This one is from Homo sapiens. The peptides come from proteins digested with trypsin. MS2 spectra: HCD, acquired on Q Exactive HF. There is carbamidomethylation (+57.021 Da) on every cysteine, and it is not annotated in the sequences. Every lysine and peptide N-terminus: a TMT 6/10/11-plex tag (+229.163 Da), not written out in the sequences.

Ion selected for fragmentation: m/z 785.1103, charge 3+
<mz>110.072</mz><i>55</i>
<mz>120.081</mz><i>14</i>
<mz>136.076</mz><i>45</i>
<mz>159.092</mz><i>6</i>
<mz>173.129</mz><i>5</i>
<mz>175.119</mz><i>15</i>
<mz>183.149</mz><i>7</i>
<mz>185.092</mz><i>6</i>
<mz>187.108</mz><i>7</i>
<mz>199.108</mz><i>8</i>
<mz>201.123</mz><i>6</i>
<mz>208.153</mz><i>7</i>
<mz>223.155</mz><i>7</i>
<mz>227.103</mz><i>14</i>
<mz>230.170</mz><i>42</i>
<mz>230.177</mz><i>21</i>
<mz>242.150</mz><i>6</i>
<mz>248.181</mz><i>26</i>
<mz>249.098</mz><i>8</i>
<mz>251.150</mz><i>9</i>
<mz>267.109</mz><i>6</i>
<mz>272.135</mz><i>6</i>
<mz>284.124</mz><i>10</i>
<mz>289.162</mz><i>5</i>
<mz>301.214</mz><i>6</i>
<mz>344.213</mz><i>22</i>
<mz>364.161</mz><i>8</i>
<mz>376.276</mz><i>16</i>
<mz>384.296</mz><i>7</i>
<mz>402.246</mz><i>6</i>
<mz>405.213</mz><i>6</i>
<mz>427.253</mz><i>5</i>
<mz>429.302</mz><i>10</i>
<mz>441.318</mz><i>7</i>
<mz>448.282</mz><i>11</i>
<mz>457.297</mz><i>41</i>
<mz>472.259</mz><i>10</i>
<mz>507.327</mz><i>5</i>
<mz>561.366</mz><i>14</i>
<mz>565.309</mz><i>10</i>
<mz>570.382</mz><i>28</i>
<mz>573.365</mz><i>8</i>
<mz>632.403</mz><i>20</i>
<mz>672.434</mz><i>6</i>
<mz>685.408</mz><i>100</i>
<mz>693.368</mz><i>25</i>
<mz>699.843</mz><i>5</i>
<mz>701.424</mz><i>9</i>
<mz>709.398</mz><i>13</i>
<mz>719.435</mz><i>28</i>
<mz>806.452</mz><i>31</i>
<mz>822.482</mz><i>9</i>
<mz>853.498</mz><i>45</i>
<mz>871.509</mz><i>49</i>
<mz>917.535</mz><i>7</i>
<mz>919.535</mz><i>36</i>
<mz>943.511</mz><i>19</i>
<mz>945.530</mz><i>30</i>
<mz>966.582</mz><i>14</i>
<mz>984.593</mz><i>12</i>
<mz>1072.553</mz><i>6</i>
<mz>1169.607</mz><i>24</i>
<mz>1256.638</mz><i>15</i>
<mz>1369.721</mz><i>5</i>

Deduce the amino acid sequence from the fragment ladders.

The precursor's neutral mass is 2352.309 Da, given m/z 785.1103 and charge 3+.

y ladder, read from the C-terminal end, beginning with water plus a proton (19.018):
y1 175.119: +156.101 = R
y2 289.162: +114.043 = N
y3 402.246: +113.084 = L/I
y4 565.309: +163.063 = Y
y5 693.368: +128.059 = Q
y6 806.452: +113.084 = L/I
y7 943.511: +137.059 = H
y8 1072.553: +129.042 = E
y9 1169.607: +97.054 = P
y10 1256.638: +87.031 = S
y11 1369.721: +113.083 = L/I
From the final y ion to the whole peptide (MH+): 983.60 = a gap, left open

From the N-terminus, the b series, with one proton (1.007) as its origin:
b1 344.213: +343.206 = N with the terminal +229.16
b2 457.297: +113.084 = L/I
b3 570.382: +113.085 = L/I
b4 685.408: +115.026 = D
b6 871.509: +186.101 = tentatively S + V, order unknown
b7 984.593: +113.084 = L/I

What the steps support is NLLD[186.101]LLSPEHLQYLNR; they leave the rest open. Any L could be I.

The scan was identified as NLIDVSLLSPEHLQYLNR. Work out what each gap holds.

Gap 186.101 -> VS (186.100)
Peptide mass: 2352.300 Da (calculated).

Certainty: 99%
Labelled peaks:
| m/z | ion |
|---|---|
| 110.072 | immonium H |
| 136.076 | immonium Y |
| 173.129 | int(SL-CO) |
| 175.119 | y1 |
| 185.092 | int(SP) |
| 187.108 | int(VS) |
| 199.108 | int(PE-CO) |
| 201.123 | int(SL) |
| 223.155 | int(HL-CO) |
| 227.103 | int(PE) |
| 230.170 | whole tag |
| 242.150 | int(LQ) |
| 249.098 | int(EH-H2O) |
| 251.150 | int(HL) |
| 267.109 | int(EH) |
| 272.135 | y2-NH3 |
| 289.162 | y2 |
| 344.213 | b1 |
| 364.161 | int(PEH) |
| 402.246 | y3 |
| 405.213 | int(LQY) |
| 429.302 | a2 |
| 457.297 | b2 |
| 472.259 | y7^2 |
| 565.309 | y4 |
| 570.382 | b3 |
| 685.408 | b4 |
| 693.368 | y5 |
| 806.452 | y6 |
| 853.498 | b6-H2O |
| 871.509 | b6 |
| 943.511 | y7 |
| 966.582 | b7-H2O |
| 984.593 | b7 |
| 1072.553 | y8 |
| 1169.607 | y9 |
| 1256.638 | y10 |
| 1369.721 | y11 |